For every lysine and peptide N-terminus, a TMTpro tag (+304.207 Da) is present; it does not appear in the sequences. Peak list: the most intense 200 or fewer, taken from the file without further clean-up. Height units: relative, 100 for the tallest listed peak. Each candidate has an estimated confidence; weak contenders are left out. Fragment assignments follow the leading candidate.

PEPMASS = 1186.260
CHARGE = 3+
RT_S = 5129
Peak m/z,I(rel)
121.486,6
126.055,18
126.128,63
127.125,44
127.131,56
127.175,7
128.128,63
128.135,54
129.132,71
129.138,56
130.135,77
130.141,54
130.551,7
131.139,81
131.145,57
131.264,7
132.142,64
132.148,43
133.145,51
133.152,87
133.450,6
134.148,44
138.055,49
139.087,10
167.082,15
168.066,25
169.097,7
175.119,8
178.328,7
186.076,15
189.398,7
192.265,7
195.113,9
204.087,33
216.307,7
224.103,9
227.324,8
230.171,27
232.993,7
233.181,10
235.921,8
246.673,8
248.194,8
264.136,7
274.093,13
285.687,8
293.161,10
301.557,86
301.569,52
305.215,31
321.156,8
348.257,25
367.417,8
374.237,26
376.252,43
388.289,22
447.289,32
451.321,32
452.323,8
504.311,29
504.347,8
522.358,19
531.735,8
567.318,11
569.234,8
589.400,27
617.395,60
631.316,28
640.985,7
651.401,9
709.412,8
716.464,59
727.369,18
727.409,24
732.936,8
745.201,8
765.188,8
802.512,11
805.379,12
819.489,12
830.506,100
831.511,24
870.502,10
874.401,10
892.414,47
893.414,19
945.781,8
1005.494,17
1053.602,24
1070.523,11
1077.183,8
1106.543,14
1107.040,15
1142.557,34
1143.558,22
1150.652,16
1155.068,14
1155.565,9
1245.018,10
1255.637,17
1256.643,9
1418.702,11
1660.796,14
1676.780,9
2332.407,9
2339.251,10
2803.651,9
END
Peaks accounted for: 175.119 (y1), 631.316 (y6), 805.379 (y8), 892.414 (y9), 1005.494 (y10), 1142.557 (y11), 1255.637 (y12), 1418.702 (y13), 1660.796 (y15), 1106.543 (y20^2), 1155.068 (y21^2), 376.252 (b1), 447.289 (b2), 504.311 (b3), 617.395 (b4), 716.464 (b5), 830.506 (b6), 874.401 (y9-H2O), 1053.602 (b9-H3PO4), 1150.652 (b10-H3PO4), 348.257 (a1), 589.400 (a4), 802.512 (a6), 195.113 (internal PP), 305.215 (whole tag), 126.128 (reporter ion), 127.125 (reporter ion), 127.131 (reporter ion), 128.128 (reporter ion), 128.135 (reporter ion), 129.132 (reporter ion), 129.138 (reporter ion), 130.135 (reporter ion), 130.141 (reporter ion), 131.139 (reporter ion), 131.145 (reporter ion), 132.142 (reporter ion), 132.148 (reporter ion), 133.145 (reporter ion), 133.152 (reporter ion), 134.148 (reporter ion), 831.511 (b6 13C), 893.414 (y9 13C), 1107.040 (y20^2 13C), 1143.558 (y11 13C), 1155.565 (y21^2 13C), 1256.643 (y12 13C)
Candidate sequences:
1) AAGLVNPGS[Phospho]PPPPTQQNQYIHISSSPQSSGR - very high, 99%
Mods: phosphorylation on S9
Share of listed intensity explained: 68%
Cleavages seen: 17 of 30
Observed mass: 3555.758 Da
Stretches of unproven order: P7-P10, P12-Q16, N17-Q18, P26-G30

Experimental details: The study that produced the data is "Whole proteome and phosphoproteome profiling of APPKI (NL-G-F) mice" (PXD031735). The biological source of the sample is Mus musculus. Sample details: material: brain. Enzyme: trypsin. The spectra come from Q Exactive HF, and fragmentation was by HCD.